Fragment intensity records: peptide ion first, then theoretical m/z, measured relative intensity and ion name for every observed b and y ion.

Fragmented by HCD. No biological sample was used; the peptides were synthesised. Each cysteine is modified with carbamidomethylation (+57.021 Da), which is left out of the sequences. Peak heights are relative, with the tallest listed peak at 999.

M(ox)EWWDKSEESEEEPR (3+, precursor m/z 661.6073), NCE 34
175.1190/230 [y1+]
272.1717/999 [y2+]
277.0853/210 [b2+]
401.2143/130 [y3+]
463.1646/200 [b3+]
530.2569/300 [y4+]
610.2755/100 [y10++]
659.2995/220 [y5+]
667.7889/80 [y11++]
746.3315/450 [y6+]
760.8286/100 [y12++]
764.2708/30 [b5+]
853.8683/50 [y13++]
875.3741/240 [y7+]
1004.4167/230 [y8+]
1091.4487/390 [y9+]
1219.5437/60 [y10+]
1334.5707/110 [y11+]

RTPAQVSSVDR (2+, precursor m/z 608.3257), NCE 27
175.1190/999 [y1+]
258.1561/120 [b2+]
290.1459/20 [y2+]
327.1901/20 [b6++]
370.7061/10 [b7++]
426.2459/20 [b4+]
476.2463/10 [y4+]
479.7513/80 [y9++]
530.2751/30 [y10++]
563.2784/30 [y5+]
653.3729/90 [b6+]
662.3468/30 [y6+]
740.4050/40 [b7+]
790.4053/20 [y7+]
827.4370/40 [b8+]
926.5054/50 [b9+]
958.4952/140 [y9+]
1041.5323/699 [b10+]
1059.5430/210 [y10+]

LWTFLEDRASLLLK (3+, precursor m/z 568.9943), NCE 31
147.1128/90 [y1+]
260.1969/80 [y2+]
300.1707/130 [b2+]
373.2809/20 [y3+]
400.7713/20 [y7++]
401.2183/10 [b3+]
458.2847/30 [y8++]
522.8060/20 [y9++]
579.3481/80 [y10++]
652.8823/180 [y11++]
703.4061/999 [y12++]
796.4457/210 [y13++]
800.5353/20 [y7+]
1044.6047/20 [y9+]
1157.6888/20 [y10+]
1332.6947/10 [b11+]
1445.7787/10 [b12+]

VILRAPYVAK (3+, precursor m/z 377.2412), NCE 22
147.1128/30 [y1+]
213.1598/60 [b2+]
218.1499/30 [y2+]
317.2183/10 [y3+]
402.7400/20 [y7++]
459.2820/999 [y8++]
515.8240/470 [y9++]
553.3820/10 [b5+]
813.4981/20 [b7+]

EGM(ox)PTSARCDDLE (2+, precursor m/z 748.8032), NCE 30
148.0604/140 [y1+]
187.0713/60 [b2+]
261.1445/100 [y2+]
334.1067/370 [b3+]
582.2535/290 [y10++]
618.7346/40 [b11++]
619.2392/10 [b6+]
655.7712/50 [y11++]
675.2767/20 [b12++]
807.3301/70 [y6+]
846.3774/10 [b8+]
878.3672/100 [y7+]
965.3993/220 [y8+]
1066.4470/80 [y9+]
1121.4351/20 [b10+]
1163.4998/999 [y10+]
1236.4619/60 [b11+]